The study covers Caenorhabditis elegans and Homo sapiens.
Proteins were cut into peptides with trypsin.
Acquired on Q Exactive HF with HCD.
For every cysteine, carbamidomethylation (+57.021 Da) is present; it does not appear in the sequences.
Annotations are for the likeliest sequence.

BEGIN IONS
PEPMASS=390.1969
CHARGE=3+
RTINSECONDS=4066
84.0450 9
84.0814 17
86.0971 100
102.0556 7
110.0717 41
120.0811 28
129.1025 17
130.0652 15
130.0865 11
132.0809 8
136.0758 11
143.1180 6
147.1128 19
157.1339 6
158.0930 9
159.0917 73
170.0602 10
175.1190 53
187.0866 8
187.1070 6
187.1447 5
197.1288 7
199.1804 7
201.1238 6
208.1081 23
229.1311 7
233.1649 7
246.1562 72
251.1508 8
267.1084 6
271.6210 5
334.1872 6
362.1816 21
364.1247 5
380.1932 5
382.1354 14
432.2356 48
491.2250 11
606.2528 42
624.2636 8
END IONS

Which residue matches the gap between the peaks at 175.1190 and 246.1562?
Subtraction gives 71.0372, which matches the residue mass of alanine (A) (71.0371).

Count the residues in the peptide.
9 residues.

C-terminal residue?
R = arginine.

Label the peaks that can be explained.
- imm E-H2O, 84.0450
- imm L/I, 86.0971
- a1, 102.0556
- imm H, 110.0717
- y1-NH3, 158.0930
- imm W, 159.0917
- y1, 175.1190
- y3-NH3++, 208.1081
- y2-NH3, 229.1311
- y2, 246.1562
- internal LH, 251.1508
- internal HE, 267.1084
- b3-H2O, 362.1816
- internal HED-H2O, 364.1247
- b3, 380.1932
- internal HED, 382.1354
- y3, 432.2356
- b4-H2O, 491.2250
- b5-H2O, 606.2528
- b5, 624.2636

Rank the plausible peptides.
ELHEDLWAR
Probability correct: 0.99

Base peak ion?
m/z 86.0971 is imm L/I: the immonium ion of leucine or isoleucine.